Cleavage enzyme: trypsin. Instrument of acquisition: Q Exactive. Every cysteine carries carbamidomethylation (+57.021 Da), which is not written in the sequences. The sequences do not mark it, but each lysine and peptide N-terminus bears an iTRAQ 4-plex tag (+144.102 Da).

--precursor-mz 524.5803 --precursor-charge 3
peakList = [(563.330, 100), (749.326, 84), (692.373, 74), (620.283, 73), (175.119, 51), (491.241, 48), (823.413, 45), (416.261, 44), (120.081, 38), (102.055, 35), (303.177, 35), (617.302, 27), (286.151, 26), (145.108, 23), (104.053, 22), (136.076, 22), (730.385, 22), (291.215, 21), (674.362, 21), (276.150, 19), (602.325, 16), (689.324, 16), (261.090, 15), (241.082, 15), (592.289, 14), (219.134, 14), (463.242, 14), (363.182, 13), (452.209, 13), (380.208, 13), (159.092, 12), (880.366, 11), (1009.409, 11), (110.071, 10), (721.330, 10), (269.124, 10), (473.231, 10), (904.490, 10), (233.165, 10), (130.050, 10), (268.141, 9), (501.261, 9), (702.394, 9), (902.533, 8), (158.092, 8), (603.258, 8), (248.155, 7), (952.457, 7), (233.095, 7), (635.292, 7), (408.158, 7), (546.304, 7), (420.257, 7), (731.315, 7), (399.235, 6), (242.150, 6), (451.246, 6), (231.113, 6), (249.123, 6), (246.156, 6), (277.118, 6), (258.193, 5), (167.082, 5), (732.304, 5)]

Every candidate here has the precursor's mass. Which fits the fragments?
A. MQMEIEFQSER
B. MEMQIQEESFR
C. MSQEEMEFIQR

The answer is MSQEEMEFIQR, option C. Count the b and y ions that match: 2 for A, 2 for B and 14 for C.

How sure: 0.99
What each peak is:
102.055 → immonium E
104.053 → immonium M
120.081 → immonium F
145.108 → tag ion
158.092 → y1-NH3+
175.119 → y1+
233.095 → internal EM-CO
242.150 → internal IQ
248.155 → a1+
249.123 → internal EF-CO
261.090 → internal EM
276.150 → b1+
277.118 → internal EF
286.151 → y2-NH3+
303.177 → y2+
363.182 → b2+
399.235 → y3-NH3+
408.158 → internal MEF
416.261 → y3+
463.242 → a3+
473.231 → b3-H2O+
491.241 → b3+
546.304 → y4-NH3+
563.330 → y4+
592.289 → a4+
603.258 → b4-NH3+
620.283 → b4+
674.362 → y5-H2O+
692.373 → y5+
721.330 → a5+
731.315 → b5-H2O+
732.304 → b5-NH3+
749.326 → b5+
823.413 → y6+
880.366 → b6+
952.457 → y7+
1009.409 → b7+